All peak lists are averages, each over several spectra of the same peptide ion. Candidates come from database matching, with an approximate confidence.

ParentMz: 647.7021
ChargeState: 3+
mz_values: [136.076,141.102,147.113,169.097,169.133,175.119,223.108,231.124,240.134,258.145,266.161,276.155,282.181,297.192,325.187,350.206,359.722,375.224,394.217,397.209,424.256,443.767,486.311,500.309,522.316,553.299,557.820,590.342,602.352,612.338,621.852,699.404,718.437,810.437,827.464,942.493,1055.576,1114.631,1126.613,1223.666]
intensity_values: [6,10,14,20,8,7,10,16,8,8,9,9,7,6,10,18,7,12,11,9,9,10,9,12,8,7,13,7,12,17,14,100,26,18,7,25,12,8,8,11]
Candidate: KHQKPVPALN[+0.9840]QPGGIVEK, 99%
PTMs: deamidation on N10
Calculated monoisotopic mass: 1940.0843 Da
Bonds covered: 13 of 17
From protein: Large ribosomal subunit protein uL24 (rplX, P60624)
Position in protein: 44-61
Stretches of unproven order: K1-H2, P5-V6, G13-I15
Peak assignments: 141.102 is internal PA-CO; 147.113 is y1; 169.097 is internal PA; 258.145 is y2-H2O; 266.161 is b2; 276.155 is y2; 282.181 is internal PAL; 325.187 is internal PGGI; 350.206 is y7++; 359.722 is b6++; 375.224 is y3; 394.217 is b3; 397.209 is internal PALN[+0.9840]; 424.256 is internal PGGIV; 443.767 is b8++; 500.309 is b9++; 522.316 is b4; 553.299 is internal PGGIVE; 557.820 is b10++; 602.352 is y6; 612.338 is y12++; 621.852 is b11++; 699.404 is y7; 718.437 is b6; 810.437 is y8-NH3; 827.464 is y8; 942.493 is y9; 1055.576 is y10; 1114.631 is b10; 1126.613 is y11; 1223.666 is y12

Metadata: The sample derives from Escherichia coli. Frag. method: HCD.